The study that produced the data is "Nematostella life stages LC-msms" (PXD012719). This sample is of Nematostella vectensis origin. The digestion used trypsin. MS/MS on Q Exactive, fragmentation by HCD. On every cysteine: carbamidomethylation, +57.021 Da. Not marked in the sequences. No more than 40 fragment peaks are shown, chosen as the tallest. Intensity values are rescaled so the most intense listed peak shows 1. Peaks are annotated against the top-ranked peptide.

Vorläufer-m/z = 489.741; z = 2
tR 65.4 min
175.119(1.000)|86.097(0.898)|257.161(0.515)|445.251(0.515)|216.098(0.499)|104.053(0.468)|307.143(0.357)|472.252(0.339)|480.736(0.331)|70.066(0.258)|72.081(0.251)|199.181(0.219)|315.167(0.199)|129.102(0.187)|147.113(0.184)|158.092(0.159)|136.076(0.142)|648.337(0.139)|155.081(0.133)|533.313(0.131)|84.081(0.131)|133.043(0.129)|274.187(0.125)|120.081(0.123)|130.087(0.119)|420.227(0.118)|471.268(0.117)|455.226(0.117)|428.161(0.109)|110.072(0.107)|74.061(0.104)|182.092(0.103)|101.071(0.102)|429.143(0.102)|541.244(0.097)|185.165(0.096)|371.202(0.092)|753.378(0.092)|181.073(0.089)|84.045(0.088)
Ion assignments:
147.113	y1
307.143	y2
420.227	y3
533.313	y4
648.337	y5
129.102	y1-H2O
130.087	y1-NH3
182.092	b2-H2O
428.161	b4-H2O
429.143	b4-NH3
541.244	b5-H2O
101.071	a1
480.736	precursor-H2O(2+)
84.045	immonium Q-NH3
84.081	immonium K-NH3
86.097	immonium L/I
104.053	immonium M
133.043	immonium C(cam)
Best match: QAMDLLCK
Confidence in the match: 99%
Calculated monoisotopic mass: 977.4674 Da; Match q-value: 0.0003; Protein: BRO1 domain-containing protein (NEMVEDRAFT_v1g181204, A7RRP2); Position in protein: 518-525; Organism: Nematostella vectensis; Precursor neutral mass: 977.467 Da